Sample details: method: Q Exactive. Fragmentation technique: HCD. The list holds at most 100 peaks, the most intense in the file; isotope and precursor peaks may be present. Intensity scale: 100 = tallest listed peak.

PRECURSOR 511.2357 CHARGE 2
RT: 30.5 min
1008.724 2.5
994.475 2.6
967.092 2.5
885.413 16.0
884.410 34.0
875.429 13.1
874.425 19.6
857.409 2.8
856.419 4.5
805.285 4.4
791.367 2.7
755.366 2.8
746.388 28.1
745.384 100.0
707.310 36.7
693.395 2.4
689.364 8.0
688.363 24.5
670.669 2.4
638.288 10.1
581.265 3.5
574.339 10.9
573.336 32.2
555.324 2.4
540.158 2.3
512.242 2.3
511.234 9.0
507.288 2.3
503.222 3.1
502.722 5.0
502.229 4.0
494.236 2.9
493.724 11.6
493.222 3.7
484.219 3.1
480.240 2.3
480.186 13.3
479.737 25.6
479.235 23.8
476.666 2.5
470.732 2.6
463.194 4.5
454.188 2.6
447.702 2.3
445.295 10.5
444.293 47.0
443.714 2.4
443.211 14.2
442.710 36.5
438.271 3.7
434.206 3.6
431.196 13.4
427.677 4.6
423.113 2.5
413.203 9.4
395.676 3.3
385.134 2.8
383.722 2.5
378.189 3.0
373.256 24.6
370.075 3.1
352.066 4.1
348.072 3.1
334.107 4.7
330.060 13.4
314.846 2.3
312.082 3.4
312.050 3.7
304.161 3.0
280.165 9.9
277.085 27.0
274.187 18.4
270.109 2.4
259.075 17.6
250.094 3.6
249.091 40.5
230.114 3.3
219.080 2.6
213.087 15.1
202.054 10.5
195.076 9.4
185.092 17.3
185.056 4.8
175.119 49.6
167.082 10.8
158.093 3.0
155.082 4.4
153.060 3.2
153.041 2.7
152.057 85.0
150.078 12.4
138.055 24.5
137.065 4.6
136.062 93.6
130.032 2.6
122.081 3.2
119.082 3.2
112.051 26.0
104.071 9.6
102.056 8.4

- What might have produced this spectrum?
    M[+15.9949]EGDEAVVR - very strong, 99%

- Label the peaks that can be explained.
  745.38,y7
175.12,y1
444.29,y4
249.09,a2
573.34,y5
746.39,y7 iso1
277.09,b2
479.74,prec-CH4SO++ iso1
373.26,y3
688.36,y6
479.24,prec-CH4SO++
874.43,y8
274.19,y2
259.08,b2-H2O
213.09,b2-CH4SO
875.43,y8 iso1
574.34,y5 iso1
445.30,y4 iso1
511.23,prec++
102.06,immonium E
689.36,y6 iso1
502.72,prec-NH3++
334.11,b3
856.42,y8-H2O
502.23,prec-H2O++
250.09,a2 iso1
503.22,prec-NH3++ iso1
158.09,y1-NH3
385.13,b4-CH4SO
555.32,y5-H2O
270.11,b3-CH4SO
480.24,prec-CH4SO++ iso2

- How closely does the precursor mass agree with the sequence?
  theoretical_mz=511.2346; error=+2.2 ppm.

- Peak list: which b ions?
  b2 and b3.

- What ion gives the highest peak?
  m/z 745.384 represents y7, namely the last 7 residues (GDEAVVR), charge 1+.